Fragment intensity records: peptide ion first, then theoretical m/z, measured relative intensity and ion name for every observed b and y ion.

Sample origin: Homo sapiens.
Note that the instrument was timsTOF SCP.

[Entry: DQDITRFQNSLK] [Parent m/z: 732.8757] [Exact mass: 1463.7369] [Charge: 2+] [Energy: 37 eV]
260.20	636 y_2
359.12	999 b_3
461.27	398 y_4
729.35	313 b_6
876.42	567 b_7
993.55	447 y_8
1004.48	318 b_8
$$$$

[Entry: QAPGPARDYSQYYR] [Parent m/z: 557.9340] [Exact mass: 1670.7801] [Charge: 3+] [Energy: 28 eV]
338.18	421 y_2
397.20	657 b_8++
501.25	683 y_3
575.77	592 y_8++
629.30	361 y_4
659.81	526 y_10++
678.37	381 b_7
688.32	690 y_11++
716.34	467 y_5
736.85	999 y_12++
772.37	618 y_13++
994.43	440 y_7
$$$$

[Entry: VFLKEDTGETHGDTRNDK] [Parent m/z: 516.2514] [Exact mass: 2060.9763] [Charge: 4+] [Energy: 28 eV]
247.14	440 b_2
317.17	999 y_5++
376.18	445 y_3
471.72	354 y_8++
522.25	490 y_9++
586.77	468 y_10++
615.28	604 y_11++
633.33	867 y_5
665.80	191 y_12++
715.33	554 b_13++
723.32	504 y_13++
732.39	145 b_6
748.36	182 y_6
787.84	799 y_14++
805.38	204 y_7
851.89	286 y_15++
942.44	999 y_8
1019.50	132 b_9
1043.49	304 y_9
$$$$

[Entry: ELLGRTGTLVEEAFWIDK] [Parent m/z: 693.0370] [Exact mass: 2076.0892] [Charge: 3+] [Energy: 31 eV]
262.14	345 y_2
356.22	290 b_3
375.22	587 y_3
454.73	349 y_7++
519.25	333 y_8++
520.81	491 b_10++
561.30	420 y_4
568.78	333 y_9++
649.85	444 b_12++
675.85	432 y_11++
685.37	476 b_13++
708.37	377 y_5
779.41	380 y_6
828.46	258 b_8
861.45	428 y_15++
908.45	999 y_7
917.99	270 y_16++
941.54	325 b_9
1037.49	309 y_8
1040.61	40 b_10
1136.56	174 y_9
$$$$

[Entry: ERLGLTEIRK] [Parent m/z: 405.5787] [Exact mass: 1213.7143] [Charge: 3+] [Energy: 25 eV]
286.15	170 b_2
303.21	204 y_2
323.70	251 y_5++
335.70	276 b_6++
399.24	130 b_3
408.75	251 y_7++
416.30	833 y_3
456.26	753 b_4
456.76	85 b_8++
534.81	266 b_9++
543.34	200 y_9++
545.34	999 y_4
569.34	457 b_5
646.39	398 y_5
670.39	164 b_6
759.47	249 y_6
799.43	164 b_7
816.49	176 y_7
912.51	72 b_8
$$$$

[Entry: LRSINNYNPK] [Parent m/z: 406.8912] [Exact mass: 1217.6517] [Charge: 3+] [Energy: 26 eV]
244.17	699 y_2
270.19	542 b_2
357.22	671 b_3
358.21	485 y_3
470.31	507 b_4
521.27	999 y_4
553.29	614 y_9++
584.35	371 b_5
635.31	157 y_5
698.39	500 b_6
$$$$

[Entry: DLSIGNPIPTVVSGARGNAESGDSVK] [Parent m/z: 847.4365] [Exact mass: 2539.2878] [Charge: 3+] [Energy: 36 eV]
316.15	481 b_3
486.26	563 b_5
600.30	729 b_6
667.82	992 y_14++
810.44	736 b_8
865.94	699 y_18++
971.01	608 y_20++
1028.03	999 y_21++
1056.54	593 y_22++
$$$$

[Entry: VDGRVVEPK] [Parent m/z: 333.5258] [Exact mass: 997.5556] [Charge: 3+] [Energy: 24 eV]
244.17	921 y_2
373.21	578 y_3
378.21	642 b_7++
392.74	811 y_7++
428.23	506 b_4
450.25	986 y_8++
472.28	850 y_4
527.29	999 b_5
571.34	590 y_5
755.40	487 b_7
$$$$

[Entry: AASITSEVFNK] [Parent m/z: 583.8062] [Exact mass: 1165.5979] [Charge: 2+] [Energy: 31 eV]
230.11	191 b_3
261.16	218 y_2
343.20	205 b_4
408.22	391 y_3
444.25	439 b_5
507.29	310 y_4
636.34	127 y_5
723.37	246 y_6
759.39	20 b_8
824.41	999 y_7
937.50	146 y_8
1020.50	166 b_10
1024.53	196 y_9
$$$$

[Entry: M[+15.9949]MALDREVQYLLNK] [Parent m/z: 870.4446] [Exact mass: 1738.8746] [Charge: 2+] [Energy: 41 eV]
261.16	850 y_2
374.24	999 y_3
487.32	586 y_4
578.23	644 b_5
650.39	726 y_5
863.38	479 b_7
962.44	751 b_8
1090.50	363 b_9
$$$$

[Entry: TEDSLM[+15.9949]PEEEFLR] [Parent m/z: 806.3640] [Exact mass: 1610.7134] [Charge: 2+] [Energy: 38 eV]
231.10	999 b_2
288.20	514 y_2
433.16	294 b_4
546.24	940 b_5
564.31	749 y_4
693.28	397 b_6
693.36	573 y_5
790.33	536 b_7
919.45	676 y_7
1066.49	419 y_8
1381.63	323 y_11
$$$$